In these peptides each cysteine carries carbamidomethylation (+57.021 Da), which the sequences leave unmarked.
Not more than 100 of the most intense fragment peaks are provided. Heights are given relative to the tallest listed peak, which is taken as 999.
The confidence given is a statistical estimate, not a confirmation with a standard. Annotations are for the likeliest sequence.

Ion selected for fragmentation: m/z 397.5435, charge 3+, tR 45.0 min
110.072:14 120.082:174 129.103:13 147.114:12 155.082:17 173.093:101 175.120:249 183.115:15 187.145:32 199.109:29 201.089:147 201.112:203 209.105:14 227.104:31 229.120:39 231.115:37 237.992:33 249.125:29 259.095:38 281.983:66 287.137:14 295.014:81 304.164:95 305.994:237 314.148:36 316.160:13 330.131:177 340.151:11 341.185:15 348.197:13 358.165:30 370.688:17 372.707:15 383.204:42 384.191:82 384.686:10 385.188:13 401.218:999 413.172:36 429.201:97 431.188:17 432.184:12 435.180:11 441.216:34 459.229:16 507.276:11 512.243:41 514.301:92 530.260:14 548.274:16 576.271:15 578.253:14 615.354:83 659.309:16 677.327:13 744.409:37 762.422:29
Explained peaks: 120.082 F immonium | 173.093 a2 | 175.120 y1 | 199.109 int PE-CO | 201.089 b2 | 201.112 y3++ | 227.104 int PE | 229.120 int EV | 231.115 int FT-H2O | 249.125 int FT | 259.095 int EE | 287.137 y2-NH3 | 304.164 y2 | 330.131 b3 | 340.151 int EEV-H2O | 348.197 int VFT | 358.165 int EEV | 372.707 y6-H2O++ | 383.204 y3-H2O | 384.191 y3-NH3 | 401.218 y3 | 429.201 b4 | 514.301 y4 | 548.274 a5 | 576.271 b5 | 615.354 y5 | 659.309 b6-H2O | 677.327 b6 | 744.409 y6-H2O | 762.422 y6
Peptide: AEEVFTLPER 99%
Modified residues: none
Elemental formula: C53H83N13O18
Calculated mass: 1189.5979 Da
Explained intensity: 78%
Bond coverage: 8 of 9
Protein: NHS-like protein 2 (NHSL2, Q5HYW2)
Organism: Homo sapiens
Observed mass: 1189.609 Da
Stretches of unproven order: A1-E2

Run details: Source species: Homo sapiens. The proteins underwent trypsin digestion. Fragmentation mode: HCD.